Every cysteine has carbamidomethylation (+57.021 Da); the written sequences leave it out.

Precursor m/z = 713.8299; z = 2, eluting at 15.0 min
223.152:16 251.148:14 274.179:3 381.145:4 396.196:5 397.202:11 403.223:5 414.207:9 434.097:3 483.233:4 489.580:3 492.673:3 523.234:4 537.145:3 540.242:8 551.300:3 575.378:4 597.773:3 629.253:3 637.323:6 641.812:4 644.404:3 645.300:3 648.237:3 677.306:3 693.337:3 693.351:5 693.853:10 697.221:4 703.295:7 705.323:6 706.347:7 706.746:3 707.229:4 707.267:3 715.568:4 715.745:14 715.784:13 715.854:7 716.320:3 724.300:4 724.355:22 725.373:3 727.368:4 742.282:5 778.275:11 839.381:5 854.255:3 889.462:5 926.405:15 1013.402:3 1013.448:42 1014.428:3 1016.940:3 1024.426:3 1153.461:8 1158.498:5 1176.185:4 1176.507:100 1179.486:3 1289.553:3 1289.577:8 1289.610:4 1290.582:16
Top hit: HIYSSDSSFEVR
Reliability: firm
Molecular formula: C62H91N17O22
Calculated mass: 1425.6525 Da
Precursor error: -5.1 ppm
Cleavages seen: 9 of 11
Measured neutral mass: 1425.645 Da
Cleavage: one end was not made by the enzyme
Marked peaks:
a2 223.152
b2 251.148
y2 274.179
b3-H2O 396.196
y3 403.223
b3 414.207
b4-H2O 483.233
y5 637.323
y11++ 645.300
b6 703.295
precursor-NH3++ 705.323
y6-H2O 706.347
y6 724.355
y7 839.381
y8 926.405
y9 1013.448
b9 1024.426
b10 1153.461
y10-H2O 1158.498
y10 1176.507
y11 1289.610

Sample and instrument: Recorded for this sample: organism: Macaca fascicularis; material: sperm. The proteins had been digested by trypsin. Spectra from timsTOF Pro.